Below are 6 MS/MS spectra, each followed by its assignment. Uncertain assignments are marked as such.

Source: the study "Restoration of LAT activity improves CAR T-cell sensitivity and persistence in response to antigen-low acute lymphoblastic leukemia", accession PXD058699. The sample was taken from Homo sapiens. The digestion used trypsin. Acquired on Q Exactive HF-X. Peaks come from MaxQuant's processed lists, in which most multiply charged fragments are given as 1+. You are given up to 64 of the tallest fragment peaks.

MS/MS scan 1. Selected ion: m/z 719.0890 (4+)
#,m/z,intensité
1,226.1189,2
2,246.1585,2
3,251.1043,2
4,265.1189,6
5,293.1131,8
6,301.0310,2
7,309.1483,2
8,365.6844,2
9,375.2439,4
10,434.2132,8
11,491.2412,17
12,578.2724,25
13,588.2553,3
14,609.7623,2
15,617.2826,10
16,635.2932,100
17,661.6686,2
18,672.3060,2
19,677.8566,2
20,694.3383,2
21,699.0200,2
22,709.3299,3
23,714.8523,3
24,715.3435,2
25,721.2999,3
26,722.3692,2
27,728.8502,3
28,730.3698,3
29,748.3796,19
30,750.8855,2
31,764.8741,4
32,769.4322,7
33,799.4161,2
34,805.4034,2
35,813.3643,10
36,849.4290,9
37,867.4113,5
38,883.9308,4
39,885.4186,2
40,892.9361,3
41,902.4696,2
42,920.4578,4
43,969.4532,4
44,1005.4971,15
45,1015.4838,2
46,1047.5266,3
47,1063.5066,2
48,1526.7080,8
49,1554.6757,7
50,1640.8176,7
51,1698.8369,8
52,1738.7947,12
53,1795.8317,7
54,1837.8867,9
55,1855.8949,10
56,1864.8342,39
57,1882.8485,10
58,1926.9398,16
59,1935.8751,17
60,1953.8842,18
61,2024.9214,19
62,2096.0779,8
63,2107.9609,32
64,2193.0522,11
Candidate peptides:
#1 LDDS[Phospho]PRGPGQGSGHLAIGSAATLGSGGMAR [moderate]
#2 LDDSPRGPGQGS[Phospho]GHLAIGSAATLGSGGMAR [very weak]
The site of the modification is ambiguous.
Protein's organism: Homo sapiens
Measured neutral mass: 2872.327 Da
Fragment assignments (first sequence):
246.1585	y2
309.1483	y7-18^2+
365.6844	y8-18^2+
434.2132	y4
491.2412	y5
578.2724	y6
617.2826	y7-18
635.2932	y7
672.3060	b14-98^2+
709.3299	b22^3+
721.2999	b14^2+
728.8502	b15-98^2+
730.3698	y8-18
748.3796	y8
805.4034	y18-17^2+
813.3643	b16^2+
849.4290	y9
892.9361	b19-98^2+
920.4578	y10
1554.6757	b15
1640.8176	b17-98
1738.7947	b17
1795.8317	b18
1855.8949	b20-98
1864.8342	b19-18
1882.8485	b19
1926.9398	b21-98
1935.8751	b20-18
1953.8842	b20
2024.9214	b21
2107.9609	b22-18

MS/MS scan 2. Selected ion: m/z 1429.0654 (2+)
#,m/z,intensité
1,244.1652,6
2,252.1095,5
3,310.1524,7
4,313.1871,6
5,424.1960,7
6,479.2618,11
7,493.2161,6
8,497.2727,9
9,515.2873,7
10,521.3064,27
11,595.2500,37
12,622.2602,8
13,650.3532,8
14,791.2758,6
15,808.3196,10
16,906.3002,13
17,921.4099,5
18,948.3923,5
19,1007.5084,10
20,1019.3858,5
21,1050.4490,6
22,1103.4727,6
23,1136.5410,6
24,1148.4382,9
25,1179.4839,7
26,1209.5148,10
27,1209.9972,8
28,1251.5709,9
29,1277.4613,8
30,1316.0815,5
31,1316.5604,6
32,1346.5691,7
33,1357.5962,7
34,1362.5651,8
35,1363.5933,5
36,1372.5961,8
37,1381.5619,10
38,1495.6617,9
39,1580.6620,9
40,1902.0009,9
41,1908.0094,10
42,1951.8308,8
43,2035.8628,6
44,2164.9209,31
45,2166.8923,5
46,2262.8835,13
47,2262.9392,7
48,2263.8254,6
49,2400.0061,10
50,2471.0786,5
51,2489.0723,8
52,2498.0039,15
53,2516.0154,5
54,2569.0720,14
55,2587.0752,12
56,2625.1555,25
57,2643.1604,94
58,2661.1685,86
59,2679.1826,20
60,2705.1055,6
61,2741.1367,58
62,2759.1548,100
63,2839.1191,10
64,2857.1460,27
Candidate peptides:
#1 TAHNS[Phospho]EADLEESFNEHELEPSS[Phospho]PK [moderate]
#2 TAHNS[Phospho]EADLEESFNEHELEPS[Phospho]SPK [very weak]
The site of the modification is ambiguous.
Protein's organism: Homo sapiens
Measured neutral mass: 2856.116 Da
Fragment assignments (first sequence):
244.1652	y2
310.1524	b3
313.1871	y3-98
424.1960	b4
493.2161	b5-98
497.2727	y5-98
595.2500	y5
622.2602	b6-98
791.2758	b7
808.3196	b8-98
906.3002	b8
921.4099	b9-98
948.3923	y8-18
1019.3858	b9
1050.4490	b10-98
1103.4727	y9
1148.4382	b10
1179.4839	b11-98
1277.4613	b11
1346.5691	y11
1580.6620	y13
1951.8308	y16
2035.8628	b18-98
2164.9209	b19-98
2262.8835	b19
2516.0154	b22-98
2587.0752	y22-98
2857.1460	precursor

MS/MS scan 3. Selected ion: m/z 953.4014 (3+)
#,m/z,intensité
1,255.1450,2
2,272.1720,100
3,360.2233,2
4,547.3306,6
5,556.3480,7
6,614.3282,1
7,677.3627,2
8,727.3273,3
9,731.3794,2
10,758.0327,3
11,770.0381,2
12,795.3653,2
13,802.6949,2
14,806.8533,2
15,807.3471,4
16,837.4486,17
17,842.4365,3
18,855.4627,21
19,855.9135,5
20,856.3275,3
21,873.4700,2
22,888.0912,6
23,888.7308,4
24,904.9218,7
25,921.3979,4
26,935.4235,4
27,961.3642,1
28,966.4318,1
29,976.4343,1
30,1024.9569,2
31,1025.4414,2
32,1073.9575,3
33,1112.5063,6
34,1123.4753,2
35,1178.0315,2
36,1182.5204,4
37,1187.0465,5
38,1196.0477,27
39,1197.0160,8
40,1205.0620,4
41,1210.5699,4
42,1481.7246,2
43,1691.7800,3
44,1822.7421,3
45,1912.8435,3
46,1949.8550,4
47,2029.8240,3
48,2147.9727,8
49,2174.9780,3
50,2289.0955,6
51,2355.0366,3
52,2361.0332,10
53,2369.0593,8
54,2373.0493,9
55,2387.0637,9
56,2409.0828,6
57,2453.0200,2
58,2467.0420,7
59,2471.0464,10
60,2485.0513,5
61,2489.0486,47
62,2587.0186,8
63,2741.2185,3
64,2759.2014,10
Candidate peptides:
#1 SESGTDLREHS[Phospho]PSES[Phospho]EKEVVGADPR [very weak]
#2 SESGTDLREHS[Phospho]PS[Phospho]ESEKEVVGADPR [very weak]
#3 S[Phospho]ESGTDLREHS[Phospho]PSESEKEVVGADPR [very weak]
#4 S[Phospho]ESGTDLREHSPSES[Phospho]EKEVVGADPR [very weak]
The site of the modification is ambiguous.
Measured neutral mass: 2857.182 Da
Fragment assignments (first sequence):
255.1450	y2-17
272.1720	y2
614.3282	y6
842.4365	y8
1073.9575	b19-98^2+
1112.5063	b10
1123.4753	b20-98^2+
1481.7246	y14-98
2489.0486	b23-98
2587.0186	b23

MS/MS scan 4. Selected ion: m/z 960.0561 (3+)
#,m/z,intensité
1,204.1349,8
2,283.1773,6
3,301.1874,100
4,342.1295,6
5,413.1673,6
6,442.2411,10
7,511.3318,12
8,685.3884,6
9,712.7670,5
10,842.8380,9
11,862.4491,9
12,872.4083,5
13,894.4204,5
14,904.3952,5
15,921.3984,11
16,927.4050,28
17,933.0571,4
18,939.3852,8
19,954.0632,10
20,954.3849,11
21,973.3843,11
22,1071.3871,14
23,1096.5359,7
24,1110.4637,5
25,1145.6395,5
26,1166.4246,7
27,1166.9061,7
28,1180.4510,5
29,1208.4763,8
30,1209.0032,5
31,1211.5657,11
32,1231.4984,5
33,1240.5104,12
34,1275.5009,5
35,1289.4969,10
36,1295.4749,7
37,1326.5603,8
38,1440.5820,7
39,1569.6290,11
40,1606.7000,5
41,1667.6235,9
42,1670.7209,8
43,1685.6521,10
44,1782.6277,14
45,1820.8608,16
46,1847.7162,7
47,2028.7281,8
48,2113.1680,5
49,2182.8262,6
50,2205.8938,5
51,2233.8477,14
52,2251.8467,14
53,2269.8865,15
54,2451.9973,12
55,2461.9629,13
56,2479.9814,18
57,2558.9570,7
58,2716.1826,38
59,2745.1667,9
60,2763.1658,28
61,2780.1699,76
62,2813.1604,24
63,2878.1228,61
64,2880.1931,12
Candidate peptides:
#1 GRLDS[Phospho]SEMDHSENEDYTM[Oxidation]SSPLPGK [weak]
#2 GRLDSS[Phospho]EMDHSENEDYTM[Oxidation]SSPLPGK [weak]
The site of the modification is ambiguous.
Protein's organism: Homo sapiens
Measured neutral mass: 2877.146 Da
Fragment assignments (first sequence):
204.1349	y2
283.1773	y3-18
301.1874	y3
413.1673	b7^2+
442.2411	b4
511.3318	y5
685.3884	y7
712.7670	b12^2+
842.8380	b15-98^2+
904.3952	y16^2+
927.4050	precursor-98^3+
954.0632	precursor-18^3+
954.3849	precursor-17^3+
1071.3871	b9
1096.5359	y10
1110.4637	b10-98
1211.5657	y11
1240.5104	b22-98^2+
1289.4969	b22^2+
1295.4749	b11
1440.5820	b13-98
1569.6290	b14-98
1670.7209	y15
1782.6277	b15
1847.7162	b16-98
2028.7281	b17-18
2182.8262	b19-98
2479.9814	b22-98

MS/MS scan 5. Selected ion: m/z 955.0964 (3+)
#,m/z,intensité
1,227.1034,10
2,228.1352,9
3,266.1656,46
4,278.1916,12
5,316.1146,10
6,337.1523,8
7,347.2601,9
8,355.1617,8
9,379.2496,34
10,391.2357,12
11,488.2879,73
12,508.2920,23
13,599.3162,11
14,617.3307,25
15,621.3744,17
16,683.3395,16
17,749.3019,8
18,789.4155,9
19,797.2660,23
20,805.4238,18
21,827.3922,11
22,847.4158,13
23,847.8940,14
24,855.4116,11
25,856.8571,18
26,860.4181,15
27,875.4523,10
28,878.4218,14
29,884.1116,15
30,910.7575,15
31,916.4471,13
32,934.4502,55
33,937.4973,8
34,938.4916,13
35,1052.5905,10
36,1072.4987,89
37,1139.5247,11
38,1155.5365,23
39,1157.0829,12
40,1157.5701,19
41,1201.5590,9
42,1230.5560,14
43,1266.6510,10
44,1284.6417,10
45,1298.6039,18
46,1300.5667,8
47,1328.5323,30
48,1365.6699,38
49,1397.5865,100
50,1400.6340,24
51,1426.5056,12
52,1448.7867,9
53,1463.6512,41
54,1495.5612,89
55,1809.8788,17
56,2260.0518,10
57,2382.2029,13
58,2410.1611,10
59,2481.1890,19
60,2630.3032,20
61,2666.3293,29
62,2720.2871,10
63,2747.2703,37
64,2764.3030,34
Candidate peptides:
#1 S[Phospho]PTSPSHLTHFKPLT[Phospho]PDQDEPPFK [weak]
#2 SPTS[Phospho]PSHLTHFKPLT[Phospho]PDQDEPPFK [very weak]
#3 SPT[Phospho]SPSHLTHFKPLT[Phospho]PDQDEPPFK [very weak]
The site of the modification is ambiguous.
Protein's organism: Homo sapiens
Measured neutral mass: 2862.267 Da
Fragment assignments (first sequence):
355.1617	b4-98
391.2357	y3
488.2879	y4
599.3162	y5-18
617.3307	y5
683.3395	y12-98^2+
847.4158	b15-98^2+
860.4181	y7
1072.4987	y9
1139.5247	b20-98^2+
1155.5365	y10-98
1157.0829	y20-98^2+
1365.6699	y12-98
1400.6340	b12
1463.6512	y12

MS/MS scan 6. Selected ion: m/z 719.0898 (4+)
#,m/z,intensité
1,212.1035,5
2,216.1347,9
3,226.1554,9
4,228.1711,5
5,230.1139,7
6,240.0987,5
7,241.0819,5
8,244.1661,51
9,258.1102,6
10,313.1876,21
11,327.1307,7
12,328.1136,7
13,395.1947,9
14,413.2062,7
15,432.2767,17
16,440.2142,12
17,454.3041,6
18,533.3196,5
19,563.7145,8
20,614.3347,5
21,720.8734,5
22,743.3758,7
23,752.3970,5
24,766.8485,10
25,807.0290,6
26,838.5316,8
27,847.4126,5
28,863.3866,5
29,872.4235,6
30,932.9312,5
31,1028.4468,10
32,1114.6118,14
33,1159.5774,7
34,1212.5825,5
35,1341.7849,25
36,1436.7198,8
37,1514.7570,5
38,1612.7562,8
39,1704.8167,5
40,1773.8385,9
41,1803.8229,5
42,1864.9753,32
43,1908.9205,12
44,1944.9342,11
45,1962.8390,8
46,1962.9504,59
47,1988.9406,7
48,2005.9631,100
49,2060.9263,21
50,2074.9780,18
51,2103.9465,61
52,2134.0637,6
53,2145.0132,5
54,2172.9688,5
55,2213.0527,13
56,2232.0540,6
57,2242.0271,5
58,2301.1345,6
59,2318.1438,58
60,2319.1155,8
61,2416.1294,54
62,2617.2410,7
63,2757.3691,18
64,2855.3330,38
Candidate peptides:
#1 QESIPSKPSQDRPPSSS[Phospho]LEEC[Carbamidomethyl]PIPK [very weak]
#2 QESIPSKPSQDRPPSS[Phospho]SLEEC[Carbamidomethyl]PIPK [very weak]
#3 QESIPSKPSQDRPPS[Phospho]SSLEEC[Carbamidomethyl]PIPK [very weak]
#4 QESIPSKPS[Phospho]QDRPPSSSLEEC[Carbamidomethyl]PIPK [very weak]
The site of the modification is ambiguous.
Protein's organism: Homo sapiens
Measured neutral mass: 2872.330 Da
Fragment assignments (first sequence):
216.1347	int SK
226.1554	y2-18
230.1139	a2
240.0987	b2-18
241.0819	b2-17
244.1661	y2
258.1102	b2
313.1876	int PSK
327.1307	b3-18
328.1136	b3-17
440.2142	b4-18
454.3041	y4
614.3347	y5
743.3758	y6
752.3970	b7-18
847.4126	y15-98^2+
872.4235	y7
1159.5774	y21-98^2+
1704.8167	b16-17
1908.9205	y17-98
2005.9631	y18-98
2103.9465	y18
2134.0637	y19-98
2232.0540	y19
2242.0271	b20-18
2318.1438	y21-98
2416.1294	y21